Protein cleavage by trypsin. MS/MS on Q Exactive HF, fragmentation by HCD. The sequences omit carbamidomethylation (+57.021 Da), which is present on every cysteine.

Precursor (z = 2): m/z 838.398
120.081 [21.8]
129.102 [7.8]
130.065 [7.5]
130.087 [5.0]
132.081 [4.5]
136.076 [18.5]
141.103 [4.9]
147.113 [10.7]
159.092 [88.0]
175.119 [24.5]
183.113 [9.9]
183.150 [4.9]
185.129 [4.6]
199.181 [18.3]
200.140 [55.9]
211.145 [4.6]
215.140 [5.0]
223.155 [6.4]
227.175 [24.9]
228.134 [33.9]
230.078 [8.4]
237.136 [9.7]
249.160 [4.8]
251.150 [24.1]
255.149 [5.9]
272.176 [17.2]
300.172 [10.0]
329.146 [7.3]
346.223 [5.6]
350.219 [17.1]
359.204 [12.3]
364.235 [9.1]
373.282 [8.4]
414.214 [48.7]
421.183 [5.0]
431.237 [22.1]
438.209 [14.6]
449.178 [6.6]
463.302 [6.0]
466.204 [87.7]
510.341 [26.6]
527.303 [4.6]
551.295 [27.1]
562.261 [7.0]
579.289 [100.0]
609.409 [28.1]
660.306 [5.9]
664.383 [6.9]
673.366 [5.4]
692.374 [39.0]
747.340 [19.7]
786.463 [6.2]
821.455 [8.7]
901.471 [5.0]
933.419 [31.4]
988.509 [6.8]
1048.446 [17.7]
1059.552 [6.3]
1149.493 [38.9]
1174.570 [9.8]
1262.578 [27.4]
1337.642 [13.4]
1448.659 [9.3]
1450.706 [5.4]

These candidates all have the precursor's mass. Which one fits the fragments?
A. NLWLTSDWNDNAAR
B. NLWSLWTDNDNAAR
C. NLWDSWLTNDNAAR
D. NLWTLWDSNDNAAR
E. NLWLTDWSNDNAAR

The peptide is NLWLTDWSNDNAAR (E). Matched b and y ions by option: 10 for A, 8 for B, 7 for C, 9 for D and 12 for E.

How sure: 99%
What each peak is:
ion	m/z
imm W	159.092
y1	175.119
a2	200.140
b2	228.134
b3	414.214
y4	431.237
b4	527.303
y6	660.306
y7	747.340
y8	933.419
y9	1048.446
y10	1149.493
y11	1262.578
y12	1448.659